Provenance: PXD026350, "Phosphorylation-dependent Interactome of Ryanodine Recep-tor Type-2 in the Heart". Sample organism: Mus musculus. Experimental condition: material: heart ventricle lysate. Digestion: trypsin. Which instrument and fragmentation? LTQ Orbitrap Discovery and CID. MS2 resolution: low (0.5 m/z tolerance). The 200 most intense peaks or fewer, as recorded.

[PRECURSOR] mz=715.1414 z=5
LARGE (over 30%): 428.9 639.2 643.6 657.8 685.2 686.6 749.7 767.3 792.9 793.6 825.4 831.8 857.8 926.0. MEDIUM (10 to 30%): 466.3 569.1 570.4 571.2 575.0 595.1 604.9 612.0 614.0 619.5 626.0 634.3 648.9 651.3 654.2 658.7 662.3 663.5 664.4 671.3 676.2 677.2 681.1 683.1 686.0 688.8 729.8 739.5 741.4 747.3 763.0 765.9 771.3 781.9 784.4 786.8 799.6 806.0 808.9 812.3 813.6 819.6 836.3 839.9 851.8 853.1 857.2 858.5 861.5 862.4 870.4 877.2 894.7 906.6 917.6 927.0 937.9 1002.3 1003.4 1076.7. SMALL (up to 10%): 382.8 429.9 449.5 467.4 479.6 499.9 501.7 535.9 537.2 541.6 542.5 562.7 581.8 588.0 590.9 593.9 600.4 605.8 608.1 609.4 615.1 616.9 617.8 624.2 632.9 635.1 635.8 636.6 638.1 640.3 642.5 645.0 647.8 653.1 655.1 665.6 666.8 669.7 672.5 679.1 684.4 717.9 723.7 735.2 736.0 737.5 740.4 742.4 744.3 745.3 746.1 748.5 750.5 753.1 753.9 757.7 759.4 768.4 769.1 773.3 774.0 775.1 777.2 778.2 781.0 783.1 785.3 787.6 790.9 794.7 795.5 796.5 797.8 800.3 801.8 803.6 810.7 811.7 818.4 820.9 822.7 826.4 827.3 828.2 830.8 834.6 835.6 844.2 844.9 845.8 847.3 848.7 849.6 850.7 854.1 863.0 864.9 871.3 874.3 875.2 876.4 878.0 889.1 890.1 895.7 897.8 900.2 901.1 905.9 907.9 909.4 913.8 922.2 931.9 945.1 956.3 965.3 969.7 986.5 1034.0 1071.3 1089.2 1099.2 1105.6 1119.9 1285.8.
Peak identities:
  792.9 y_14 2+
  749.7 y_13 2+
  428.9 y_7 2+
  671.3 b_6-H2O
  861.5 y_15 2+
  466.3 y_4
  1076.7 y_19 2+
  570.4 b_10 2+ or y_10 2+
  672.5 b_6-H2O iso1
  467.4 y_4 iso1
ID: SSEEQKQQPPH[Carbamidomethyl]SSSQQHSETQGPEFSRPPPR
Confidence: 0.20
Lower-ranked matches: [Carbamidomethyl]-SSEEQKQQPPHSSSQQHSETQGPEFSRPPPR (0.10); SSE[Carbamidomethyl]EQKQQPPHSSSQQHSETQGPEFSRPPPR (0.05); SSEE[Carbamidomethyl]QKQQPPHSSSQQHSETQGPEFSRPPPR (0.05); other (0.60)
Localization is not certain.